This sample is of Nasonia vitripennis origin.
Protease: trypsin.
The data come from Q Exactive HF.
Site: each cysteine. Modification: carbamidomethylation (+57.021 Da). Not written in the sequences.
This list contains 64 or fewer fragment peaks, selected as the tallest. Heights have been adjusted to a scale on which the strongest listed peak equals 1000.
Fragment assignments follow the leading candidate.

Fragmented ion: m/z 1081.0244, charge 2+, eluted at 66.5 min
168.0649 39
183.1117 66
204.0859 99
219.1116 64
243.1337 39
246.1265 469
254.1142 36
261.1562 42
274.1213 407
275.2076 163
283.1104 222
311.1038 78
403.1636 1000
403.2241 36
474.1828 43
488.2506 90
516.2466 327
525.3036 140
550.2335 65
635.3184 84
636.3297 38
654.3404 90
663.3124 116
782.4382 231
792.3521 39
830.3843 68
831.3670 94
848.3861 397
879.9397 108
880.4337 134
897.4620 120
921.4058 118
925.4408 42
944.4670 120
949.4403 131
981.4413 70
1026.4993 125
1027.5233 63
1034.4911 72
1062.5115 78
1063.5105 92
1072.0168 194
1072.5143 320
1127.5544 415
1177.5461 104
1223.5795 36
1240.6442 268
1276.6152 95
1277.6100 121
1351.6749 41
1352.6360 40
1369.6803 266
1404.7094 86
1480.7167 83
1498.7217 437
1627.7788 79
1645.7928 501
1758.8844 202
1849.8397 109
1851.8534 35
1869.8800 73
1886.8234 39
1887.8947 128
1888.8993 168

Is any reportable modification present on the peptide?
No, none.

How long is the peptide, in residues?
Residue count: 17.

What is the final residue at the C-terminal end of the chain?
Residue: lysine (K).

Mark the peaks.
y2 +KK (275.2076), y4 +SY (525.3036), y5 +E (654.3404), y6 +K (782.4382), y7 +D (897.4620), y8 +E (1026.4993), y9 +T (1127.5544), y10 +L (1240.6442), y11 +E (1369.6803), y12 +E (1498.7217), y13 +F (1645.7928), y14 +L (1758.8844), y14++ (879.9397), y15 +E (1887.8947), y15++ (944.4670), b2 +CL (274.1213), b3 +E (403.1636), b4 +L (516.2466), b5 +F (663.3124), b6 +E (792.3521), b7 +E (921.4058), b8 +L (1034.4911), b15 (1886.8234), y5-H2O (636.3297), y7-NH3 (880.4337), y11-H2O (1351.6749), y11-NH3 (1352.6360), y12-H2O (1480.7167), y13-H2O (1627.7788), y15-H2O (1869.8800), a2 (246.1265), a4 (488.2506), a5 (635.3184), precursor-H2O++ (1072.0168), precursor-NH3++ (1072.5143), int(LE) (243.1337), y15 isotope (1888.8993)

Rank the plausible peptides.
CLELFEELTEDKESYKK (99%)

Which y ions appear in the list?
y2, y4, y5, y6, y7, y8, y9, y10, y11, y12, y13, y14 and y15.

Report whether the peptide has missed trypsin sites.
Cleavage did not occur after K12 and K16; the total is 2.

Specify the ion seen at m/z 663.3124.
m/z: 663.3124 | Ion: b5 | Description: the first 5 residues (CLELF), charge 1+